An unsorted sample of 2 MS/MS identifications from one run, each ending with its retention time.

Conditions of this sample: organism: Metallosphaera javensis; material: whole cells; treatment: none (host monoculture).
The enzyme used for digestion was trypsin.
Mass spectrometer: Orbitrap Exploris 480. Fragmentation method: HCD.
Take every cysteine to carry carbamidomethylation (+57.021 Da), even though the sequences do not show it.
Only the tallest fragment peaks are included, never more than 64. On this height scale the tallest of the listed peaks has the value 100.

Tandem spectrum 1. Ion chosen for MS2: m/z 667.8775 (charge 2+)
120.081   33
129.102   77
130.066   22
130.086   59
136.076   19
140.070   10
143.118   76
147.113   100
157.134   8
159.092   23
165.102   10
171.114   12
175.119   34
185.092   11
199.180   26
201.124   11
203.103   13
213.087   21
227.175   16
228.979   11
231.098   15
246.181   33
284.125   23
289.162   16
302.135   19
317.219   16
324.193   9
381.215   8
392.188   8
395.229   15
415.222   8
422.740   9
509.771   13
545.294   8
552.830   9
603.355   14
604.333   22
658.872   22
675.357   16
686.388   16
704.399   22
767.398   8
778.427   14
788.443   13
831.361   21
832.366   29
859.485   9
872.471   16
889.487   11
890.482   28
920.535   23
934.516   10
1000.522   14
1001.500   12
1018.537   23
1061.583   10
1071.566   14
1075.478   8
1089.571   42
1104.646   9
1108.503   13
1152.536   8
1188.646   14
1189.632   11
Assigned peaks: immonium F 120.081, y1-H2O 129.102, y1-NH3 130.086, internal-AV-CO 143.118, y1 147.113, immonium W 159.092, internal-AV 171.114, a2 203.103, b2-H2O 213.087, b2 231.098, y2 246.181, b3-H2O 284.125, b3 302.135, y3 317.219, b4 415.222, b8++ 509.771, b9++ 545.294, y9++ 552.830, y10++ 603.355, parent-H2O++ 658.872, b6-H2O 686.388, b6 704.399, y6 778.427, b7-H2O 872.471, b7 890.482, y7 920.535, b8-H2O 1000.522, b8-NH3 1001.500, b8 1018.537, a9 1061.583, b9-H2O 1071.566, b9 1089.571, y9 1104.646, b10 1188.646
Candidate peptides:
1. ETAIK(me)FWQAVK - 0.90
RT: 41.7 min

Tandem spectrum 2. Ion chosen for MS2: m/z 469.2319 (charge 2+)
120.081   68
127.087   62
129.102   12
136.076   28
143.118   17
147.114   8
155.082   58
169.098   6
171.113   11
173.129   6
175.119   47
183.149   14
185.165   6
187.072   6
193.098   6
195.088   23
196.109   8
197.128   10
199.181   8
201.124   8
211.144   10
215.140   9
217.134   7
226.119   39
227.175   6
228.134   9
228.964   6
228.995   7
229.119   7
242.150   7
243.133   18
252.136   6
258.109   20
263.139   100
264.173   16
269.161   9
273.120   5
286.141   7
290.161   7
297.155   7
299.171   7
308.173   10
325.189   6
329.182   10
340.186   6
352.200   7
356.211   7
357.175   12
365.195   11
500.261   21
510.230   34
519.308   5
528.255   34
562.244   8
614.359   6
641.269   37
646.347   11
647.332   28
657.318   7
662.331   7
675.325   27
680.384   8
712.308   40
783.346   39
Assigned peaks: immonium F 120.081, immonium Y 136.076, b2 195.088, internal-GIG 228.134, y2 263.139, b3-H2O 290.161, b3 308.173, b4 365.195, a5 500.261, b5 528.255, a6 647.332, b6-H2O 657.318, b6 675.325
Candidate peptides:
1. HGIGYFPF - 0.95
RT: 61.5 min